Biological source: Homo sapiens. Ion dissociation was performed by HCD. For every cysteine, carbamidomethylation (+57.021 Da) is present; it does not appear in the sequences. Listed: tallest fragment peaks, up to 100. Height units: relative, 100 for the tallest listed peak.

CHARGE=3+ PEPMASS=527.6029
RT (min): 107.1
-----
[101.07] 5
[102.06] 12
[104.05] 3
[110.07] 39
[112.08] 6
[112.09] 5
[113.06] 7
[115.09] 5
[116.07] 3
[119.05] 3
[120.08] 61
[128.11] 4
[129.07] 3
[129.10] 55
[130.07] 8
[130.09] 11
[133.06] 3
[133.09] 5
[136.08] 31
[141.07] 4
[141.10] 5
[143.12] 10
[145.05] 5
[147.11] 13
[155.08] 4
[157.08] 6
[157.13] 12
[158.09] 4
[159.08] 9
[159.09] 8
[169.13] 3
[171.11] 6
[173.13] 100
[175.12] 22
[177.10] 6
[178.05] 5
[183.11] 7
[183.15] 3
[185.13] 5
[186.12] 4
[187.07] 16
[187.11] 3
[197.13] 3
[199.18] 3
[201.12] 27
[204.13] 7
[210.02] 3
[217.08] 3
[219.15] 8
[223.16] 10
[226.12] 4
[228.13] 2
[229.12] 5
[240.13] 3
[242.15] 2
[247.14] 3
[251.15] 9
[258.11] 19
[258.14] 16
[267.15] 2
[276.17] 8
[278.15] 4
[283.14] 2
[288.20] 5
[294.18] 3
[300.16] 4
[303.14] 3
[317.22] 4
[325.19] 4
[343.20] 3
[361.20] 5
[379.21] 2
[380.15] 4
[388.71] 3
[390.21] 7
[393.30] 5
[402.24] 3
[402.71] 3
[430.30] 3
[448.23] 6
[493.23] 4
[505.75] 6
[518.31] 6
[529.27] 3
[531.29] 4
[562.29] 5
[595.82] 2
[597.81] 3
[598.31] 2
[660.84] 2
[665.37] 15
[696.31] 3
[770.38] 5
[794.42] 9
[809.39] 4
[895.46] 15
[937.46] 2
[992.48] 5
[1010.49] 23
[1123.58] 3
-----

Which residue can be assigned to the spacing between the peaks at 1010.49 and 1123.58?
The interval measures 113.09 and matches leucine or isoleucine (L/I), residue mass 113.08.

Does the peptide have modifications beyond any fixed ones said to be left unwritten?
Yes. What should be reported: deamidation on N7.

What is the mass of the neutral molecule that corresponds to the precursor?
First m/z − 1.00728, then × 3: 1579.787 Da.

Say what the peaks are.
175.12 y1 +R, 276.17 y2 +T, 390.21 y3 +N, 518.31 y4 +K, 665.37 y5 +F, 794.42 y6 +E, 895.46 y7 +T, 448.23 y7²⁺, 1010.49 y8 +N[+0.9840], 505.75 y8²⁺, 1123.58 y9 +I, 562.29 y9²⁺, 597.81 y10²⁺ +A, 201.12 b2 +SL, 158.09 y1-NH3, 388.71 y6-H2O²⁺, 992.48 y8-H2O, 183.11 b2-H2O, 173.13 a2, 258.11 internal ADA, 300.16 internal LAD, 102.06 imm. E, 112.09 imm. R-NH3, 120.08 imm. F

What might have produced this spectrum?
SLADAIN[+0.9840]TEFKNTR - 99%

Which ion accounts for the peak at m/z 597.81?
m/z 597.81 is identified as y10²⁺, representing the last 10 residues (AINTEFKNTR), charge 2+.

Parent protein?
Vimentin (VIM, P08670), residues 87 to 100.

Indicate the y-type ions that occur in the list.
y1, y2, y3, y4, y5, y6, y7, y8, y9 and y10.

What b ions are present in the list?
b2.